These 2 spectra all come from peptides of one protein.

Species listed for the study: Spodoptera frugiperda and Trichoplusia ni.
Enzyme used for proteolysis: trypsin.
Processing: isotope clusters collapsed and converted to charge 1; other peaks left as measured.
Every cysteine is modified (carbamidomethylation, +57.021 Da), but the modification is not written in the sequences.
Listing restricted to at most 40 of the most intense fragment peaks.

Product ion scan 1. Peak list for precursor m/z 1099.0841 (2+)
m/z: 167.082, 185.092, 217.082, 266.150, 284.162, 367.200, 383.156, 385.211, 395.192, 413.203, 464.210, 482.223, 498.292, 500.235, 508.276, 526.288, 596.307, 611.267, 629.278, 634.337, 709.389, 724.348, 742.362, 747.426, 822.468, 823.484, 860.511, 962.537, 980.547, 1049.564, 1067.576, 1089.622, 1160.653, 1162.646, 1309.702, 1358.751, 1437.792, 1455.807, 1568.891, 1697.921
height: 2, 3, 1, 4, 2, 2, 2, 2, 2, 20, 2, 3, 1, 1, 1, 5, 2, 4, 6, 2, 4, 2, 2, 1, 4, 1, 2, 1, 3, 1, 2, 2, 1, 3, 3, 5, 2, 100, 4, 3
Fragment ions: y6 (634.337) | y7 (747.426) | y8 (860.511) | y10 (1089.622) | y11 (1160.653) | y13 (1358.751) | y14 (1455.807) | y15 (1568.891) | y16 (1697.921) | b2 (217.082) | b5 (500.235) | b6 (629.278) | b7 (742.362) | y14-H2O (1437.792) | b4-H2O (383.156) | b5-H2O (482.223) | b6-H2O (611.267) | b7-H2O (724.348) | internal-PS-H2O (167.082) | internal-PS (185.092) | internal-PSV-H2O (266.150) | internal-PSV (284.162) | internal-PPTA (367.200) | internal-EPSV (413.203) | internal-PSVEI (526.288) | internal-PPTATQ (596.307)
Proposed peptides:
#1 SEPSVEIPPTATQLLSASIEK (98%)

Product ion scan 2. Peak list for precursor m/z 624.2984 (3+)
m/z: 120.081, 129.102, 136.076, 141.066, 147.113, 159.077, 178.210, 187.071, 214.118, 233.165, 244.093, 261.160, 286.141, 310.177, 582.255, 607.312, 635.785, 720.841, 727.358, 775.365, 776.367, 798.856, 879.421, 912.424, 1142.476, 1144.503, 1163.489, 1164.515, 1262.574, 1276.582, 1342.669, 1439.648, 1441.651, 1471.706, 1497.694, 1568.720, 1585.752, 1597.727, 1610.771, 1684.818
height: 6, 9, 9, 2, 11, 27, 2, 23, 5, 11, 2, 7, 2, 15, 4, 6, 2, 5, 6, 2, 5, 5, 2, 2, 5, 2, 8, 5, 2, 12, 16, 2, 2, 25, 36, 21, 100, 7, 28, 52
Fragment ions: y1 (147.113) | y2 (310.177) | y9²⁺ (607.312) | y10 (1342.669) | y11 (1471.706) | y12 (1585.752) | y13 (1684.818) | b2 (187.071) | b3 (286.141) | y1-H2O (129.102) | y11-H2O²⁺ (727.358) | y12-NH3 (1568.720) | a2 (159.077) | internal-VN (214.118) | internal-NE (244.093) | imm F (120.081) | imm Y (136.076)
Proposed peptides:
#1 DAVNEEEFRTQELYK (99%)

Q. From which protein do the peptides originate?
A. Eukaryotic translation initiation factor 4 gamma 3 isoform X1 (LOC113495640, A0A7E5VPR5, Trichoplusia ni).